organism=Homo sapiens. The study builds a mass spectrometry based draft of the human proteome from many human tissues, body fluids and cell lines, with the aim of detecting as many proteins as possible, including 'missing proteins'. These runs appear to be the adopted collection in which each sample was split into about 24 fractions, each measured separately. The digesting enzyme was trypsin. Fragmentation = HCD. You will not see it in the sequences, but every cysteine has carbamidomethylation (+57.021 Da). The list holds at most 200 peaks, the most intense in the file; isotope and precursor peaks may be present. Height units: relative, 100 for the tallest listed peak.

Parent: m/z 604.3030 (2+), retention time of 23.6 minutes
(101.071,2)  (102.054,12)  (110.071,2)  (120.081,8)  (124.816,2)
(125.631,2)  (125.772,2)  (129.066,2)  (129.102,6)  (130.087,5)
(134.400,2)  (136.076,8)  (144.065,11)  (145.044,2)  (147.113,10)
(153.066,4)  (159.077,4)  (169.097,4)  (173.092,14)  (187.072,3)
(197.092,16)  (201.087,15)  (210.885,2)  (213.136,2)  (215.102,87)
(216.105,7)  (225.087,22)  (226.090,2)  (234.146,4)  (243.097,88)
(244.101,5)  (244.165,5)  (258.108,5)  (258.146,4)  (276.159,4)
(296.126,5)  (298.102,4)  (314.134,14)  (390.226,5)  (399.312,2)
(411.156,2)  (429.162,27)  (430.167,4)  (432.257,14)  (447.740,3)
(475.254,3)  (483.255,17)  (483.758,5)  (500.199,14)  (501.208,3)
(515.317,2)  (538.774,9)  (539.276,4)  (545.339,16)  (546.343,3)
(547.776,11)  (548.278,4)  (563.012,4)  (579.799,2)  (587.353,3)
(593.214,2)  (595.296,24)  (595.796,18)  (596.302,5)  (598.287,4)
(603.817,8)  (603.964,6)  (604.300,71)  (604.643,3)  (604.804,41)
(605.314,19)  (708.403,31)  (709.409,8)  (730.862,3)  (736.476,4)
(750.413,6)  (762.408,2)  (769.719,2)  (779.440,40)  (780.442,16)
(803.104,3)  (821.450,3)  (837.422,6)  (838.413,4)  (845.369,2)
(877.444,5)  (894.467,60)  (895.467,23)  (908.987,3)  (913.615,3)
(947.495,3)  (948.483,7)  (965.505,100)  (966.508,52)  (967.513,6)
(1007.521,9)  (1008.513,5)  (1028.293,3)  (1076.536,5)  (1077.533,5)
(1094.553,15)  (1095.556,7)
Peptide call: [Acetyl]-AEADAYIREK (prob. 0.99)
Mods: acetylation on the N-terminus
Calculated mass: 1206.5881 Da
Error: +2.8 ppm
Bonds covered: 9 of 9
Protein's organism: Homo sapiens
Order not shown by the fragments: none
Annotation: imm(E) = 102.054, y1-H2O = 129.102, y1-NH3 = 130.087, imm(Y) = 136.076, y1 = 147.113, int. AD-CO = 159.077, int. EA-CO = 173.092, int. AD = 187.072, int. EA = 201.087, a2 = 215.102, a2 13C = 216.105, b2-H2O = 225.087, b2-H2O 13C = 226.090, b2 = 243.097, b2 13C = 244.101, int. ADA = 258.108, y2-H2O = 258.146, y2 = 276.159, b3-H2O = 296.126, b3 = 314.134, y6++ = 390.226, b4-H2O = 411.156, b4 = 429.162, b4 13C = 430.167, y3 = 432.257, y7++ = 447.740, y8++ = 483.255, y8++ 13C = 483.758, b5 = 500.199, y9-H2O++ = 538.774, y9-H2O++ 13C = 539.276, y4 = 545.339, y4 13C = 546.343, y9++ = 547.776, y9++ 13C = 548.278, prec-H2O++ = 595.296, prec-H2O++ 13C = 595.796, prec-H2O++ 13C2 = 596.302, prec++ = 604.300, prec++ 13C = 604.804, y5 = 708.403, y5 13C = 709.409, y6-NH3 = 762.408, y6 = 779.440, y6 13C = 780.442, y7-NH3 = 877.444, y7 = 894.467, y7 13C = 895.467, y8-H2O = 947.495, y8-NH3 = 948.483, y8 = 965.505, y8 13C = 966.508, y8 13C2 = 967.513, y9-H2O = 1076.536, y9-H2O 13C = 1077.533, y9 = 1094.553, y9 13C = 1095.556